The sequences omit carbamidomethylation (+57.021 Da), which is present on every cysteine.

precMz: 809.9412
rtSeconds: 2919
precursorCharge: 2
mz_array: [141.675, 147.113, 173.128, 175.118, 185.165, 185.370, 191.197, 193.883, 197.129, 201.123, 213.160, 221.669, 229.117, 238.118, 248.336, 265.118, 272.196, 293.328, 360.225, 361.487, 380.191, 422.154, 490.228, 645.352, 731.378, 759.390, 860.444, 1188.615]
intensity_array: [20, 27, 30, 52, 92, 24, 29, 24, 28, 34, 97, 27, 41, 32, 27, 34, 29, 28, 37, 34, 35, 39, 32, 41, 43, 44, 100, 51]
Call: VIFATGGITNGEQALK (prob. 90%)
Modified residues: none | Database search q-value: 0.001 | Source protein: Dihydroorotate dehydrogenase (Quinone), mitochondrial (MMYC01_203801, A0A175W7T6) | Location: 431-446
Fragment ions:
147.113  y1
185.165  a2
213.160  b2
360.225  b3
645.352  y6
759.390  y7
860.444  y8
1188.615  y12

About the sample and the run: Taxonomy: Madurella mycetomatis. Recorded for this sample: strain: MM55; material: mycelia; treatment: iron limitation; time: 7 days; medium: iron-deplete yeast nitrogen base with glucose and glutamine, pH 6.5; extract: SDS lysate, FASP tryptic digest. The proteins were cleaved with trypsin. Acquisition details: instrument Q Exactive, fragmentation HCD.